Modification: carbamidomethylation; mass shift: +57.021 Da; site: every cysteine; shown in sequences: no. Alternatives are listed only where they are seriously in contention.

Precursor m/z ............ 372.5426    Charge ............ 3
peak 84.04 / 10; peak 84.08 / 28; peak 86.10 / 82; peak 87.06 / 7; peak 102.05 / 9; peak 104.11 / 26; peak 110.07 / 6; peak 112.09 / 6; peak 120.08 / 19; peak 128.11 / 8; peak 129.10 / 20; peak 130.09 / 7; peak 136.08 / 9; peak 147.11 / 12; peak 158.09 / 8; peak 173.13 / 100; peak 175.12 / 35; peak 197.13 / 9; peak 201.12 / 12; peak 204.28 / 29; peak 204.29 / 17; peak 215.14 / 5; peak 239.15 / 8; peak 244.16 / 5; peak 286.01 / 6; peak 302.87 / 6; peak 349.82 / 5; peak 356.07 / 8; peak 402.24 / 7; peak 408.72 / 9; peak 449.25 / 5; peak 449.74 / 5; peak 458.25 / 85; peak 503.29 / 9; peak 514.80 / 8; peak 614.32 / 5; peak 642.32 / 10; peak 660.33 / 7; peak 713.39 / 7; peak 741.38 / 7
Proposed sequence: SIVREEGAVR, probability 0.99
Formula: C46H82N16O16
Backbone bonds with an ion: 6 of 9
Source protein: Mitochondrial coenzyme A transporter SLC25A42 (Slc25a42, Q8R0Y8)
Residues: 273-282
Species: Mus musculus
Precursor neutral mass: 1114.606 Da
Labelled peaks: {"y1": 175.12, "y4": 402.24, "y6": 660.33, "y7^2": 408.72, "y8^2": 458.25, "y9^2": 514.80, "b2": 201.12, "y1-17": 158.09, "y6-18": 642.32, "y8-18^2": 449.25, "y8-17^2": 449.74, "a2": 173.13, "E-18 immonium": 84.04, "L/I immonium": 86.10, "E immonium": 102.05, "R-17 immonium": 112.09}

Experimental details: The sample was taken from Mus musculus. Proteins were digested with trypsin. Fragmentation was carried out by HCD, with Q Exactive as the instrument.